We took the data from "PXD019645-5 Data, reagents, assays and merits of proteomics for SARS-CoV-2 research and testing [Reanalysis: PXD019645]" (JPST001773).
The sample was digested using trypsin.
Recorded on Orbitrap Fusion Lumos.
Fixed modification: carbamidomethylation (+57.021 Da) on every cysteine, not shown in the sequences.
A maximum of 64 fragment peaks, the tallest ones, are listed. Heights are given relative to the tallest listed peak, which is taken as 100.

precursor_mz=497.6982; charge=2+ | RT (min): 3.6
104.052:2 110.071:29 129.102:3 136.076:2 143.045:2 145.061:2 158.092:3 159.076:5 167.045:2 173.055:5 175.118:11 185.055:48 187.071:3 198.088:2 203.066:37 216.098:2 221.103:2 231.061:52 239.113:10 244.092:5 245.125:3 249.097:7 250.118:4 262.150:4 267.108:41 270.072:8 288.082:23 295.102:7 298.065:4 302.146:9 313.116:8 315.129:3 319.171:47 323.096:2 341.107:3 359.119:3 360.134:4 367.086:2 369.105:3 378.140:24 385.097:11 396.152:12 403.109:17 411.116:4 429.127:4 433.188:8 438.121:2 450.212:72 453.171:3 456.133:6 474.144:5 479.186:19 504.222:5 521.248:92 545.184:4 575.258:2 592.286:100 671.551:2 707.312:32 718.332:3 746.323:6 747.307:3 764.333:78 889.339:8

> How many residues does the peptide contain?
The peptide has 10 residues.

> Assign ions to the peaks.
104.052: M immonium, 145.061: int GS, 158.092: y1-NH3, 159.076: int DA-CO, 173.055: int DG, 175.118: y1, 187.071: int DA, 203.066: a2, 231.061: b2, 244.092: int GDA, 245.125: y2-NH3, 262.150: y2, 270.072: b3-H2O, 288.082: b3, 302.146: y3-NH3, 315.129: int GDAA, 319.171: y3, 359.119: int DGDA, 385.097: b4-H2O, 403.109: b4, 433.188: y4-NH3, 450.212: y4, 456.133: b5-H2O, 474.144: b5, 504.222: y5-NH3, 521.248: y5, 545.184: b6, 575.258: y6-NH3, 592.286: y6, 707.312: y7, 746.323: y8-H2O, 747.307: y8-NH3, 764.333: y8

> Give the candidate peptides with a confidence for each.
1. DDGDAAMGSR | very high, 99%

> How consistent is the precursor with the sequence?
Calculated m/z: 497.6984; error: -0.3 ppm.